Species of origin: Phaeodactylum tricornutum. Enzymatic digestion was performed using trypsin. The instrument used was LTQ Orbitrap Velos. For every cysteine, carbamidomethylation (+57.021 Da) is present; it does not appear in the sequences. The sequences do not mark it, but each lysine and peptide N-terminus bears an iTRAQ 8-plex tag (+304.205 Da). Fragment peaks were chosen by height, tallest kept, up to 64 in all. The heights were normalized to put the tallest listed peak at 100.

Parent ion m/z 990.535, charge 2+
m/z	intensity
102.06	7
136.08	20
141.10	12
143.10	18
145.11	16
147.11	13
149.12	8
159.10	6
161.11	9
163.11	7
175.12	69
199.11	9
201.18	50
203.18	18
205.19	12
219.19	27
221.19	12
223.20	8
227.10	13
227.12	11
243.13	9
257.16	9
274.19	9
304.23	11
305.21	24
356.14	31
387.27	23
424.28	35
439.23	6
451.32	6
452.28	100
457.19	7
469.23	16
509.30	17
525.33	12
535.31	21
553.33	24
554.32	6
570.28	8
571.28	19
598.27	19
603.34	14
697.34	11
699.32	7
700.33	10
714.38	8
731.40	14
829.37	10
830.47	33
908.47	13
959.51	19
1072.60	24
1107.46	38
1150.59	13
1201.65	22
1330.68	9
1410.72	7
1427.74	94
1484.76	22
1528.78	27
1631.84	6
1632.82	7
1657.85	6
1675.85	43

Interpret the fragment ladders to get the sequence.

For the precursor at m/z 990.535 in charge state 2+, the neutral mass is 1979.055 Da.

Beginning at water plus a proton (19.018), read the y ions from the C-terminus:
y1 175.12: +156.10 = R
y2 274.19: +99.07 = V
y3 387.27: +113.08 = L/I
y5 603.34: +216.07 = a gap that fits D + T, or E + S (order open)
y6 731.40: +128.06 = Q
y7 830.47: +99.07 = V
y8 959.51: +129.04 = E
y9 1072.60: +113.09 = L/I
y10 1201.65: +129.05 = E
y11 1330.68: +129.03 = E
y12 1427.74: +97.06 = P
y13 1528.78: +101.04 = T
What is left from the last y ion to MH+: 451.28 = F with the terminal +304.21

b ladder as read from the N-terminus, with a proton (1.007) as the base:
b1 452.28: +451.27 = F with the terminal +304.21
b2 553.33: +101.05 = T
b? 908.47: +355.14 = a stretch that the mass alone does not identify
b? 1150.59: +242.12 = a gap that fits E + L/I, or N + Q (order open)

Together the steps give FTPEELEVQ<216.07>LVR, with each open stretch written as its mass. L stands for leucine or isoleucine, which have the same mass.

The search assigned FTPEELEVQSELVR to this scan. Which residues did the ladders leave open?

Gap 216.07 -> SE (216.075)
Peptide mass: 1979.052 Da (calculated).

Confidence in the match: very high, 99%
Fragment assignments: b1 at 452.28, y12 at 1427.74, y1 at 175.12, a1 at 424.28, y7 at 830.47, internal-PEE at 356.14, y13 at 1528.78, y9 at 1072.60, b2 at 553.33, y3 at 387.27, y10 at 1201.65, b2-H2O at 535.31, internal-PEELE at 598.27, y8 at 959.51, internal-PEEL at 469.23, y6 at 731.40, y5 at 603.34, b5 at 908.47, internal-PE at 227.10, b7 at 1150.59, a2 at 525.33, internal-PEELEV at 697.34, internal-EL at 243.13, y2-NH3 at 257.16, internal-TP at 199.11, y2 at 274.19, y11 at 1330.68, y12(2+) at 714.38, internal-TPEE at 457.19, y12-NH3 at 1410.72, imm E at 102.06